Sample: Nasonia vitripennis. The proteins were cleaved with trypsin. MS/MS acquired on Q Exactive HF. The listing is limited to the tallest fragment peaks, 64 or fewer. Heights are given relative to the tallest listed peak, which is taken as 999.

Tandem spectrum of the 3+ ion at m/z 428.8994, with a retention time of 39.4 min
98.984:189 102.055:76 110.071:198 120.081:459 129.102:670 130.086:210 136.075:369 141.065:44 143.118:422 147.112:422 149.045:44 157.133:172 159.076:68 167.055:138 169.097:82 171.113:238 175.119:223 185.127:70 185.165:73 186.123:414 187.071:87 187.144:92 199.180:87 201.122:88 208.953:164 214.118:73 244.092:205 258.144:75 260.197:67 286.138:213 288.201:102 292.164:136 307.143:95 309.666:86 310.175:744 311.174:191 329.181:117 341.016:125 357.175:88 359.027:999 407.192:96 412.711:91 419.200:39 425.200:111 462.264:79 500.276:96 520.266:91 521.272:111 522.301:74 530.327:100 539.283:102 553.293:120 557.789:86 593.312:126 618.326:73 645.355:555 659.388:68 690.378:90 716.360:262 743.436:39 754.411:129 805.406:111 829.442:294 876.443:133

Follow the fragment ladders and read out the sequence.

At charge 3+, a precursor m/z of 428.8994 gives a neutral mass of 1283.676 Da.

y ladder, read from the C-terminal end, beginning with water plus a proton (19.018):
y1 147.112: +128.094 = K
y2 310.175: +163.063 = Y
y3 425.200: +115.025 = D
y4 553.293: +128.093 = K
y5 716.360: +163.067 = Y
y6 829.442: +113.082 = L/I
Whole peptide (MH+) minus the last y ion: 455.24 = a gap, left open

From the N-terminus, the b series, with one proton (1.007) as its origin:
b2 171.113: +170.106 = tentatively A + V, or G + L/I, order unknown
b3 286.138: +115.025 = D

b 286.138 plus y 829.442 differs from the neutral mass plus two protons by 170.11 = tentatively A + V, or G + L/I, order unknown

The steps fix {170.106}D{170.11}LYKDYK, where a mass stands for residues that they leave open. Read L as L or I.

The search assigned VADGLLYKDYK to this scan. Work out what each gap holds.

VA accounts for the 170.106 gap (calc. 170.106).
GL accounts for the 170.11 gap (calc. 170.106).
Calculated mass 1283.676 Da; observed 1283.676 Da.

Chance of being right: 0.99
Identified fragments:
147.112 y1
310.175 y2
425.200 y3
553.293 y4
716.360 y5
829.442 y6
500.276 y8 2+
557.789 y9 2+
593.312 y10 2+
171.113 b2
286.138 b3
129.102 y1-H2O
130.086 y1-NH3
292.164 y2-H2O
407.192 y3-H2O
143.118 a2
258.144 a3
244.092 internal-ADG
357.175 internal-ADGL
136.075 Y immonium